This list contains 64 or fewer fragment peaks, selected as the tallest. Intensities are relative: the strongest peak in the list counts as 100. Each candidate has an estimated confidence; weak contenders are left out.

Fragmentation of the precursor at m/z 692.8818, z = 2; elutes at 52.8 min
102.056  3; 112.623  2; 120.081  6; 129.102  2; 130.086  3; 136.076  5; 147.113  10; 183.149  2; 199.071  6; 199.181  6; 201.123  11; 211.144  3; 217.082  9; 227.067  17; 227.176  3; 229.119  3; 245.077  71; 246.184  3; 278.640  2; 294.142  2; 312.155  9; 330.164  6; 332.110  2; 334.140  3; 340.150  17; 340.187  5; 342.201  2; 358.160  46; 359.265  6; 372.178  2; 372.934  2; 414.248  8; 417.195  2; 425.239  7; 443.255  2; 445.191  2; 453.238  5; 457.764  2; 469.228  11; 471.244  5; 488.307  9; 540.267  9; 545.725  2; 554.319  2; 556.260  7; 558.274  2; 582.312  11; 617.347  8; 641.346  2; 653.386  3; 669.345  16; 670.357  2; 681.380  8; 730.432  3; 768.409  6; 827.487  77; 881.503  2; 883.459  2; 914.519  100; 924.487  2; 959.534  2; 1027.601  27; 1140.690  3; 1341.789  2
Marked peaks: {"a1": 102.06, "y1-H2O": 129.10, "y1-NH3": 130.09, "y1": 147.11, "int PL-CO": 183.15, "int LL-CO": 199.18, "int LS": 201.12, "int PL": 211.14, "a2": 217.08, "b2-H2O": 227.07, "int LL": 227.18, "int DL": 229.12, "b2": 245.08, "y2": 246.18, "a3": 330.16, "b3-H2O": 340.15, "int PLE": 340.19, "int DLL": 342.20, "b3": 358.16, "y3": 359.27, "int LEE": 372.18, "y7^2": 414.25, "b4-H2O": 453.24, "y8^2": 457.76, "int PLEE": 469.23, "b4": 471.24, "y4": 488.31, "b5-H2O": 540.27, "b5": 558.27, "int PLEEL": 582.31, "y5": 617.35, "int PLEELV": 681.38, "y6": 730.43, "b7": 768.41, "y7": 827.49, "y8": 914.52, "y9": 1027.60, "y10": 1140.69}
Assignment: EDLLSPLEELVK [almost certain]
Chemical formula: C62H105N13O22 | Calculated monoisotopic mass: 1383.7497 Da | Precursor error: -0.5 ppm | Explained intensity: 85% | Protein match: Nuclear pore glycoprotein p62 (NUP62, P37198) | Residues: 404-415 | Observed mass: 1383.749 Da | Stretches of unproven order: E1-D2

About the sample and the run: The material is from Homo sapiens. Recorded for this sample: run type: fraction series; strain: Hep3B; material: cells; health: hepatocellular carcinoma; method: Q Exactive, data-dependent LC-MS/MS; fraction: fraction 5. The fragmentation method was HCD.